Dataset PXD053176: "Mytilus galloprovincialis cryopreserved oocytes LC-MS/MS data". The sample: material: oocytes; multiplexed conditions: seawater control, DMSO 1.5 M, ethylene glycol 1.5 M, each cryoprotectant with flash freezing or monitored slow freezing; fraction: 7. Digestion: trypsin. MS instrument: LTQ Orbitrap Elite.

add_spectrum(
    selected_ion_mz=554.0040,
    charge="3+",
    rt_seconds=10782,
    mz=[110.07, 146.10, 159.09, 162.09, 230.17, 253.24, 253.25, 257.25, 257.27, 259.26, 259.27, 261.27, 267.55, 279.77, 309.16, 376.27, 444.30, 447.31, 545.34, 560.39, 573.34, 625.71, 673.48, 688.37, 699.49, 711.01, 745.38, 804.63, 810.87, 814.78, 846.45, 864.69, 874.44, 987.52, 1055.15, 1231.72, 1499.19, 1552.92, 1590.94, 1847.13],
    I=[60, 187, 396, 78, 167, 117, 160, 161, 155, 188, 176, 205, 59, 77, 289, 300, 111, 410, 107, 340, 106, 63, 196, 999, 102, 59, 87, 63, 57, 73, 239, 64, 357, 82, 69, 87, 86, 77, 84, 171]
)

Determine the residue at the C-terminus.
Lysine, symbol K.

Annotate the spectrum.
159.09 Imm-W
230.17 tag ion
376.27 y1
444.30 b2
447.31 y2
545.34 a3
560.39 y3
573.34 b3
673.48 y4
688.37 b4
846.45 a5
874.44 b5
987.52 b6

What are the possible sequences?
(tmt)-TIEDWIILAK(tmt)
Assignment confidence: almost certain, 99%
Runners-up: none in contention

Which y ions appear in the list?
y1, y2, y3 and y4.

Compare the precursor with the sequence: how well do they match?
The calculated value is m/z 554.0077, and the resulting error is -6.7 ppm.

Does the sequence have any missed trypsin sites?
Zero.